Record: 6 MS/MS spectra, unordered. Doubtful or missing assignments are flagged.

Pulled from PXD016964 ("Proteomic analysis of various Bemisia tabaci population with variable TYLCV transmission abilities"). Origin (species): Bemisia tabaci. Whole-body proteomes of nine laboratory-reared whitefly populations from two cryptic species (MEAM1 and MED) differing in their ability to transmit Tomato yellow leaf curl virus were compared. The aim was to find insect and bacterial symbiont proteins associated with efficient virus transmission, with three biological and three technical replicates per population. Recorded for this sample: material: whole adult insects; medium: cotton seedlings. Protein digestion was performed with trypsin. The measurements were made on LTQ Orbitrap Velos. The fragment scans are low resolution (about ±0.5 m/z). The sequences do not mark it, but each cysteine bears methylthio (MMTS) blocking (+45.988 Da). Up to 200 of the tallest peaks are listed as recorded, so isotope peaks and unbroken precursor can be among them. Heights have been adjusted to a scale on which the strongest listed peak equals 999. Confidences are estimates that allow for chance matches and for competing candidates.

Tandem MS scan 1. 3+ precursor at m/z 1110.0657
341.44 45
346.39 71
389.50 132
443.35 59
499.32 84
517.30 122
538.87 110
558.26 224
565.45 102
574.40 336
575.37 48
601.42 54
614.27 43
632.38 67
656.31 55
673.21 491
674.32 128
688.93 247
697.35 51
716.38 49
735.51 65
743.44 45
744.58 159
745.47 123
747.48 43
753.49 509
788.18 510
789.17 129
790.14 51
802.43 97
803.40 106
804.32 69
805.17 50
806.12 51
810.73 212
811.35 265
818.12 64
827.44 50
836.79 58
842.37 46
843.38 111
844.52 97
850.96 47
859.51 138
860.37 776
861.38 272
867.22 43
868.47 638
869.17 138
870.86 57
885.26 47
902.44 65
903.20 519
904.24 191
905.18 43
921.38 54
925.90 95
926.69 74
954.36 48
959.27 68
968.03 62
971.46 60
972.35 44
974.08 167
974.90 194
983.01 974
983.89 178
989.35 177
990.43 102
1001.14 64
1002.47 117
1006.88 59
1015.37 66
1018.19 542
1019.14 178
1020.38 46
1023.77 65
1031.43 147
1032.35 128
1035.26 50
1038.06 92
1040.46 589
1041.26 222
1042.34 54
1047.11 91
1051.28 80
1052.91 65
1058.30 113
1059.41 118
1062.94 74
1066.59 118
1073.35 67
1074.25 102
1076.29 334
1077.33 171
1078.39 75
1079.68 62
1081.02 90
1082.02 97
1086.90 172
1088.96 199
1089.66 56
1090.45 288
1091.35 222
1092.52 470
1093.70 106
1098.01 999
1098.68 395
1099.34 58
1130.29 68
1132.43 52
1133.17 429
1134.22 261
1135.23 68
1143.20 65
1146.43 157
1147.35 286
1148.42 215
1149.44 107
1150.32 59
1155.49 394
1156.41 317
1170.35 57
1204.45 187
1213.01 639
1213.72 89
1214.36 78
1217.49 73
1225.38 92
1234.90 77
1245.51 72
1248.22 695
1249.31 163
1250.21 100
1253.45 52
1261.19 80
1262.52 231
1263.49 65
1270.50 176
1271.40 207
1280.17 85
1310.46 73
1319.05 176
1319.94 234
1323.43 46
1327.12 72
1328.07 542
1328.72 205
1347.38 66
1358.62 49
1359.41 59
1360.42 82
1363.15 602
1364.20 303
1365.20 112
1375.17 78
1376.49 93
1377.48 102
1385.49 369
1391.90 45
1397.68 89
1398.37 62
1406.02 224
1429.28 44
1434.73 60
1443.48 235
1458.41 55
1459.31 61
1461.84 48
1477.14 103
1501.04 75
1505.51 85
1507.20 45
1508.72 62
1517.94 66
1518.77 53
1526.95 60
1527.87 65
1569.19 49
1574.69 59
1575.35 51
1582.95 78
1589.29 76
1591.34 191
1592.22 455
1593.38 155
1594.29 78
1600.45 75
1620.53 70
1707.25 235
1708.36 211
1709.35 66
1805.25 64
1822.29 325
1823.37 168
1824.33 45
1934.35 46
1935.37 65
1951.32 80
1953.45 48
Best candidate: GNRDDDDDDDDDNDDDENDASEGGNDKNQK via the M+1 peak, moderate, 80%; GN[Deamidated]RDDDDDDDDDNDDDENDASEGGNDKNQK, very weak, 20%
The 1 Da shift has two readings: isotope or deamidation.
Organism: Bemisia tabaci
Interpreted peaks (top candidate):
517.30 y4
538.87 y10(2+)
558.26 b5 or b10-H2O(2+)
574.40 y11(2+)
673.21 b6
674.32 b6+i
688.93 y13(2+)
753.49 y14(2+)
788.18 b7
789.17 b7+i
803.40 y7
804.32 y7+i
810.73 y15(2+)
860.37 y8
861.38 y8+i
868.47 y16(2+)
903.20 b8
904.24 b8+i
925.90 y17(2+)
983.01 y18(2+)
989.35 y9
990.43 y9+i
1018.19 b9
1019.14 b9+i
1040.46 y19(2+)
1058.30 y10-H2O
1059.41 y10-NH3
1076.29 y10
1077.33 y10+i
1098.01 y20(2+)
1133.17 b10
1134.22 b10+i
1147.35 y11
1148.42 y11+i
1155.49 y21(2+)
1213.01 y22(2+)
1225.38 b22-H2O(2+)
1248.22 b11
1249.31 b11+i
1262.52 y12
1263.49 y12+i
1270.50 y23(2+)
1328.07 y24(2+)
1363.15 b12
1364.20 b12+i
1376.49 y13
1385.49 y25(2+)
1406.02 b26(2+)
1459.31 b13-H2O
1477.14 b13
1505.51 y14
1526.95 b28(2+)
1591.34 b29(2+)
1592.22 b14
1593.38 b14+i
1620.53 y15
1707.25 b15
1708.36 b15+i
1822.29 b16
1823.37 b16+i
1951.32 b17

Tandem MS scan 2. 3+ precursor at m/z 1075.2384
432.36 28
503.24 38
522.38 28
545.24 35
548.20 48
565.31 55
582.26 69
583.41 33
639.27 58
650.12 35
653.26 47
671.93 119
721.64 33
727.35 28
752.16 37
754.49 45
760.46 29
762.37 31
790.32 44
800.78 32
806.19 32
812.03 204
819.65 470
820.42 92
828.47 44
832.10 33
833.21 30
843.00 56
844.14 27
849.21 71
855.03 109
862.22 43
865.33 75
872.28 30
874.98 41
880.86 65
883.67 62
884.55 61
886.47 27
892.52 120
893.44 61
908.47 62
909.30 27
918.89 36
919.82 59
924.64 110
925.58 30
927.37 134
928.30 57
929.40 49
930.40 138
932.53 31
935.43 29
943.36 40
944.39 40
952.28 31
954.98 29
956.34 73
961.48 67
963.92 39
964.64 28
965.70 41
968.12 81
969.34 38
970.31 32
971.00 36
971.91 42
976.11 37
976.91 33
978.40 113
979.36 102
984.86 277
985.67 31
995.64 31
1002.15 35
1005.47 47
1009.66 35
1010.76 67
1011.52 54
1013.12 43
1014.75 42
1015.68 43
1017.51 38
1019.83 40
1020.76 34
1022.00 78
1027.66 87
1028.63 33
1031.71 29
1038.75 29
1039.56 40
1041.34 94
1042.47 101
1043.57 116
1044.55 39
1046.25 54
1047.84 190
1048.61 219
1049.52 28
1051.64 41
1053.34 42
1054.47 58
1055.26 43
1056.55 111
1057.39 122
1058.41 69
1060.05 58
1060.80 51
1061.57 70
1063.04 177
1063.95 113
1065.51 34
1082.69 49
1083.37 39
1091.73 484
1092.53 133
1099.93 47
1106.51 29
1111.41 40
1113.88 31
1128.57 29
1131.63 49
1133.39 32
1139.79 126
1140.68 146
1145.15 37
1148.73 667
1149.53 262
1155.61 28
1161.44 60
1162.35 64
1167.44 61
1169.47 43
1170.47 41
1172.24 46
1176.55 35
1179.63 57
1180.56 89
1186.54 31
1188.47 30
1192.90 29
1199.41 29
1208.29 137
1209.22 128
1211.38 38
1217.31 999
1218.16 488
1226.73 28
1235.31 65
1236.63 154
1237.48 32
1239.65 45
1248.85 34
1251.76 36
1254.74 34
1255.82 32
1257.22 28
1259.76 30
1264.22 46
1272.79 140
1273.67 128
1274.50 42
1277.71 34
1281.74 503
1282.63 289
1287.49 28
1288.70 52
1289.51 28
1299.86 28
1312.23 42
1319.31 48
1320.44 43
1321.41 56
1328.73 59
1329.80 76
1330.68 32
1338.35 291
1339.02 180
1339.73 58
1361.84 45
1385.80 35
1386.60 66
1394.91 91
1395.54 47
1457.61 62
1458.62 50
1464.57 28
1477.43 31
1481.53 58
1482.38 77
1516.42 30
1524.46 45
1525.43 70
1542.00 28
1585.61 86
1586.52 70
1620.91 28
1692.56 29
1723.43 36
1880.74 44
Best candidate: AAEYLLEHNSGSNAKPVVSFIAGLTAPPGRR via the M+1 peak, very strong, 98%
Modified residues: none; Cleavages seen: 16 of 30; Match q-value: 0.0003
Interpreted peaks:
548.20 b5
582.26 y5
583.41 y5+i
671.93 y13(2+)
754.49 y7
790.32 b7
812.03 y24(3+)
819.65 y16(2+)
855.03 y25(3+)
892.52 y26(3+)
924.64 y9
925.58 y9+i
927.37 b8
928.30 b8+i
930.40 y27(3+)
984.86 b19(2+) or y28(3+)
995.64 y10
1027.66 y29(3+)
1041.34 b9
1091.73 y22(2+)
1128.57 b10
1139.79 y23-H2O(2+)
1148.73 y23(2+)
1208.29 y24-H2O(2+)
1217.31 y24(2+)
1272.79 y25-H2O(2+) or b12
1281.74 y25(2+)
1338.35 y26(2+)
1386.60 b13
1394.91 y27(2+)
1457.61 b14
1458.62 b14+i
1585.61 b15
1586.52 b15+i

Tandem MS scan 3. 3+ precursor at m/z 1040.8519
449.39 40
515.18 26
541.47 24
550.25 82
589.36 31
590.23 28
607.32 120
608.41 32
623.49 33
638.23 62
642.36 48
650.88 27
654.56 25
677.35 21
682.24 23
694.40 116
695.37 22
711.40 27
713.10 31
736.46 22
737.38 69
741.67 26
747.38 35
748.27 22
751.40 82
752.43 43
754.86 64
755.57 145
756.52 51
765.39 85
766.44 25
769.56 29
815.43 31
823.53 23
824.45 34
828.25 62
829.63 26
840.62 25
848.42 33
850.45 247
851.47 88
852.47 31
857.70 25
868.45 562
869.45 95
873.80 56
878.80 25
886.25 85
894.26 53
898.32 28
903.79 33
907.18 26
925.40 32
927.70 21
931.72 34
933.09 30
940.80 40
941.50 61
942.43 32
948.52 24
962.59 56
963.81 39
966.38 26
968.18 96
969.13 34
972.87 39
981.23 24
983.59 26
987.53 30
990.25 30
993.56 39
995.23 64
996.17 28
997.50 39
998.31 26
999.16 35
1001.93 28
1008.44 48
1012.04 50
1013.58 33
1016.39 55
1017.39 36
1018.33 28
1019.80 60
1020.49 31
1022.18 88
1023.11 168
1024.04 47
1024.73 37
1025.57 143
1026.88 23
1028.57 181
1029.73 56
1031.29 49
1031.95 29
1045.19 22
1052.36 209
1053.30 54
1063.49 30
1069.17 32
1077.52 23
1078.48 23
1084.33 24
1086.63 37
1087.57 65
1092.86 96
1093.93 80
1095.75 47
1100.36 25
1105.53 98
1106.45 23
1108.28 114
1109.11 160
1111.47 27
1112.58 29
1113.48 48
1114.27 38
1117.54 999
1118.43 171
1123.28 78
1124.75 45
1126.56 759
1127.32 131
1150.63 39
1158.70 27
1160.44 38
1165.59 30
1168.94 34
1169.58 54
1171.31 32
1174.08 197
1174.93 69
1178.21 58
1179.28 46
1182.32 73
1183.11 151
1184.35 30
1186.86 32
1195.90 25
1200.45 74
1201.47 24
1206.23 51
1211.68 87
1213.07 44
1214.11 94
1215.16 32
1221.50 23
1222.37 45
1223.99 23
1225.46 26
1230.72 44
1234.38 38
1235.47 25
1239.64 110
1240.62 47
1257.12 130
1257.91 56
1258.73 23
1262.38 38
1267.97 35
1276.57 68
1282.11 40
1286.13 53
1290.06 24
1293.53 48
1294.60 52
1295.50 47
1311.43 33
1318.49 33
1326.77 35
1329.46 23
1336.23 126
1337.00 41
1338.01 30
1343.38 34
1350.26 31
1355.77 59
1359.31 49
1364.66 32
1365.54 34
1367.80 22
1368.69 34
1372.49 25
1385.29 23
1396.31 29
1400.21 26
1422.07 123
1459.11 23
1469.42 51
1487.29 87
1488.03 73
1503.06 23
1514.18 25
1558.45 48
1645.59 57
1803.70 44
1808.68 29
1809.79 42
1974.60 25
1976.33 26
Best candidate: VTLAEQLIPASDLSEQISTAGTEASGTGNMK via the M+1 peak, strong, 90%
Modified residues: none; Cleavages seen: 11 of 30; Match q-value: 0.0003; Organism: Bemisia tabaci
Interpreted peaks:
550.25 y5
607.32 y6
608.41 y6+i
642.36 b6
694.40 y7
695.37 y7+i
755.57 b7
756.52 b7+i
765.39 y8
766.44 y8+i
850.45 b8-H2O
851.47 b8-H2O+i
868.45 b8
869.45 b8+i
1025.57 b20-H2O(2+)
1052.36 y11
1053.30 y11+i
1105.53 y12-H2O or b11-H2O
1117.54 y23-H2O(2+)
1126.56 y23(2+)
1174.08 y24-H2O(2+)
1183.11 y24(2+)
1214.11 b24(2+)
1239.64 y25(2+)
1257.12 b25(2+)
1336.23 b27(2+)
1422.07 b29(2+)
1487.29 b30(2+)

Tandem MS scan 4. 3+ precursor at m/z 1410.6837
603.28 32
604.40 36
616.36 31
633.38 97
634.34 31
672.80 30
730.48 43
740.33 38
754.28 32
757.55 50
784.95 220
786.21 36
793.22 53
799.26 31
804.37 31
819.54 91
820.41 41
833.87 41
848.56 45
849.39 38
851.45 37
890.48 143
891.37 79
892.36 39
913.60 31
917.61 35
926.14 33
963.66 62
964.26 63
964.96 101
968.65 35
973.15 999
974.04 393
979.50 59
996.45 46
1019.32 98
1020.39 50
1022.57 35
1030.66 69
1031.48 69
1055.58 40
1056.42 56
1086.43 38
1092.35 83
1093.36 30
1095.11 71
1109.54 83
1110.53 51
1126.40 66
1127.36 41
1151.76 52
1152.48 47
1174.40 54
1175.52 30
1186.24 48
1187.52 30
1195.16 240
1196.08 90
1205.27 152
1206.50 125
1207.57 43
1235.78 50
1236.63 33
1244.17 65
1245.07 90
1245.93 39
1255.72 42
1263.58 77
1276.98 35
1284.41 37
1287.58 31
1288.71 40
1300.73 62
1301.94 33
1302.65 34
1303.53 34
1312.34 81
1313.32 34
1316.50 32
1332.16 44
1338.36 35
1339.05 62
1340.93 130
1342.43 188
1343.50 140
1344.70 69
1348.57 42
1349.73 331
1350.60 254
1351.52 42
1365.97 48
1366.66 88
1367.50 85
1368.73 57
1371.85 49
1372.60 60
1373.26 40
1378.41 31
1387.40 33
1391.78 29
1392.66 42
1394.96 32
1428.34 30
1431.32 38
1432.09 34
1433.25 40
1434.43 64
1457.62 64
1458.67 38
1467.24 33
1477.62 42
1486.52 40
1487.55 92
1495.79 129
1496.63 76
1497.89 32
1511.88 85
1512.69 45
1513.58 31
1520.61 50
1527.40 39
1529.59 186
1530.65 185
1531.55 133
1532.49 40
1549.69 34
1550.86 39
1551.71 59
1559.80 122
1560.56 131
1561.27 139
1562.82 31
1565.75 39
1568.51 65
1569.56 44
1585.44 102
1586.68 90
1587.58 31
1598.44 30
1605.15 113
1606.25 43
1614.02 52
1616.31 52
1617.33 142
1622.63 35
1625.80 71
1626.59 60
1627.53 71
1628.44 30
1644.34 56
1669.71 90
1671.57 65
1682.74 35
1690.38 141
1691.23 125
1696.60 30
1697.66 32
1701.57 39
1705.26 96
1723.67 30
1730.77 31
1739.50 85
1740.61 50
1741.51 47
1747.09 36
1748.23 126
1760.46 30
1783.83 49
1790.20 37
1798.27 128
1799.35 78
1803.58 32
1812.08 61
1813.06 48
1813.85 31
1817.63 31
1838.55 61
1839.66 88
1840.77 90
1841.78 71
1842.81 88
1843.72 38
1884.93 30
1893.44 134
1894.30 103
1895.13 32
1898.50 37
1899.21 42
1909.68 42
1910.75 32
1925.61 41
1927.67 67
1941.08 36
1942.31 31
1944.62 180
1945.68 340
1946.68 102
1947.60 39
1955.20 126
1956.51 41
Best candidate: LTN[Deamidated]IYEDFIKEYPIVSIEDPFDQDHWEAWSNITAK via the M+2 peak, moderate, 80%; LTNIYEDFIKEYPIVSIEDPFDQDHWEAWSNITAK via the M+3 peak, very weak, 10%
The 1 Da shift has two readings: isotope or deamidation.
Organism: Bemisia tabaci
Interpreted peaks (top candidate):
633.38 y6
634.34 y6+i
890.48 y8
891.37 y8+i
973.15 y16(2+)
1019.32 y9
1092.35 b9-H2O
1195.16 y20(2+)
1205.27 y10
1342.43 y11
1343.50 y11+i
1349.73 y23(2+)
1495.79 y25(2+)
1511.88 b25(2+)
1559.80 y26(2+)
1585.44 y13
1605.15 b26(2+)
1627.53 b13
1628.44 b13+i
1669.71 b27(2+)
1705.26 b28(2+)
1798.27 b29(2+)
1839.66 b15
1840.77 b15+i
1893.44 y31(2+)
1944.62 y16
1955.20 b32(2+)

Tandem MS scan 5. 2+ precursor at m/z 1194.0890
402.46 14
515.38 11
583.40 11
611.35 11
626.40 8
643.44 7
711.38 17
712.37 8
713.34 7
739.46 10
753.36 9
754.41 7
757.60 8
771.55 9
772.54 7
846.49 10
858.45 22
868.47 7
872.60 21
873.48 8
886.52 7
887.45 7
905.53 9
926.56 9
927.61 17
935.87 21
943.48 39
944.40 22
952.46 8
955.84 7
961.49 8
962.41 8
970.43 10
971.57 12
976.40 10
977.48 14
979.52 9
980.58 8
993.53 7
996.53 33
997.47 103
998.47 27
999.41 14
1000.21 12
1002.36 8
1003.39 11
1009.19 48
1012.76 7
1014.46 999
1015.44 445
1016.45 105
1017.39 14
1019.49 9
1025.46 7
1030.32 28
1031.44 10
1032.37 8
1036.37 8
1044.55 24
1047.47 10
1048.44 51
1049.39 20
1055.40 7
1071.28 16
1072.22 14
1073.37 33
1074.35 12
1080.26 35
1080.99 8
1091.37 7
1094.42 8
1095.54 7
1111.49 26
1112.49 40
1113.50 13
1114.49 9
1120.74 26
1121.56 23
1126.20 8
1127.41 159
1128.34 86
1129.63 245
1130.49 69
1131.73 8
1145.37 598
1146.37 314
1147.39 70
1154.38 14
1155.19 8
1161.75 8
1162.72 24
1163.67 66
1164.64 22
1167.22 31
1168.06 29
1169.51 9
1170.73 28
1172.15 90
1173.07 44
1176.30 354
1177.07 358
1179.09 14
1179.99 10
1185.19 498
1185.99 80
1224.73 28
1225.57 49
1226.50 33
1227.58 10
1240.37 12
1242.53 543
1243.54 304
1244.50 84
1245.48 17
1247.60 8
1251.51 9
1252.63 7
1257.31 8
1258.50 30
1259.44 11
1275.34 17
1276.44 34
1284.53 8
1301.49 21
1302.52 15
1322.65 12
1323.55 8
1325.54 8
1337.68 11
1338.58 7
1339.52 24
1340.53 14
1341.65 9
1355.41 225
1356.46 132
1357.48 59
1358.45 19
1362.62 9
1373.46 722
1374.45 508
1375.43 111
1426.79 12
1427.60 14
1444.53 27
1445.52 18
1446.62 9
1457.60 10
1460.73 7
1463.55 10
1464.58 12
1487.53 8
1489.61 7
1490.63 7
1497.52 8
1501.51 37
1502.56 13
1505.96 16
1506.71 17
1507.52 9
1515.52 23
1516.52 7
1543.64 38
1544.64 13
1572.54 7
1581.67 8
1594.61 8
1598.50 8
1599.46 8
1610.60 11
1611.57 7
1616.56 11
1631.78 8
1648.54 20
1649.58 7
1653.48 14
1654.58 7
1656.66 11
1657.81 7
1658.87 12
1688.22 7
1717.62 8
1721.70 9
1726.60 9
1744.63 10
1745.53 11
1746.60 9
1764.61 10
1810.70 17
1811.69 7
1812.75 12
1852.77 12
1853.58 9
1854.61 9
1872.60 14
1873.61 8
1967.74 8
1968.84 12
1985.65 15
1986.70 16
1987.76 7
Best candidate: none found

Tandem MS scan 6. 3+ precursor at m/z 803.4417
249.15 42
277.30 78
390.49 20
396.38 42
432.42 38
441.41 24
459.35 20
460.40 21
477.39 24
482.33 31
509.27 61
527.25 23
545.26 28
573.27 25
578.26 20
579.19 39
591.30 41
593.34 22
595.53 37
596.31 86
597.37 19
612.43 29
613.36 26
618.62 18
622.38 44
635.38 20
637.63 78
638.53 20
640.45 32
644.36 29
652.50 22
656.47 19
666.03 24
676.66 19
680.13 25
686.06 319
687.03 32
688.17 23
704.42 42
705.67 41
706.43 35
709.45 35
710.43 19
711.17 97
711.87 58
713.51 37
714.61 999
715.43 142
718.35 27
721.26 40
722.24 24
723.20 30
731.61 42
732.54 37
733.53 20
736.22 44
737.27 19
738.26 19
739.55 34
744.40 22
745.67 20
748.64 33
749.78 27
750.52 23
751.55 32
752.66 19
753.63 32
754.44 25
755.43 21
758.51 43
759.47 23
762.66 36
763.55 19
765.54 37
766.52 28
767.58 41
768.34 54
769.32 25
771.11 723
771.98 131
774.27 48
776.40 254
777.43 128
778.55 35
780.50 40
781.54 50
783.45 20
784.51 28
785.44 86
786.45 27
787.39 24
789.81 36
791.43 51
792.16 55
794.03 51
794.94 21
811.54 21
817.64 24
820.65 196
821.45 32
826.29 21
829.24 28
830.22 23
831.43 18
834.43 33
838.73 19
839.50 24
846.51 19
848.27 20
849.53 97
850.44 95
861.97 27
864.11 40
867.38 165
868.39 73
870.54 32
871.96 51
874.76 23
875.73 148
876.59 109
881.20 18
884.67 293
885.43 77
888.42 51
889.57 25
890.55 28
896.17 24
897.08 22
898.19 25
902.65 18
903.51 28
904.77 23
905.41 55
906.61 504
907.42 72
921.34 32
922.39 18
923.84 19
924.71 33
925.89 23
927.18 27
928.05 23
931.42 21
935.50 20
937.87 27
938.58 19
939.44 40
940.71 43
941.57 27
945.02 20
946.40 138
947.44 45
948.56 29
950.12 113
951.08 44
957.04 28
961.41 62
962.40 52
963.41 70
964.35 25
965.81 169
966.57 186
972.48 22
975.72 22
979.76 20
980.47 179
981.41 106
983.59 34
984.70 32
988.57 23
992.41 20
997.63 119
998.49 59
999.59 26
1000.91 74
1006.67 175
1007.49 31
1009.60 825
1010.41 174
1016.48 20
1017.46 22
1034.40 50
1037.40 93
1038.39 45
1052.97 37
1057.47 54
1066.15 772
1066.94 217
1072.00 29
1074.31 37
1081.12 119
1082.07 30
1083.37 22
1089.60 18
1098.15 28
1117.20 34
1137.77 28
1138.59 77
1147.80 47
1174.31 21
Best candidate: LYISYQVIGPNNVAVPTHFFK via the M+1 peak, strong, 90%
Modified residues: none; Cleavages seen: 11 of 20; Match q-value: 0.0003; Organism: Bemisia tabaci
Interpreted peaks:
578.26 y4
686.06 y12(2+)
711.17 y19(3+)
714.61 y13(2+)
768.34 b6
769.32 b6+i
771.11 y14(2+)
776.40 y6
777.43 y6+i
820.65 y15(2+)
867.38 b7
868.39 b7+i
884.67 y16(2+)
906.61 b17-H2O(2+)
946.40 y8
947.44 y8+i
965.81 y17(2+)
980.47 b8
981.41 b8+i
1009.60 y18(2+)
1037.40 b9
1038.39 b9+i
1066.15 y19(2+)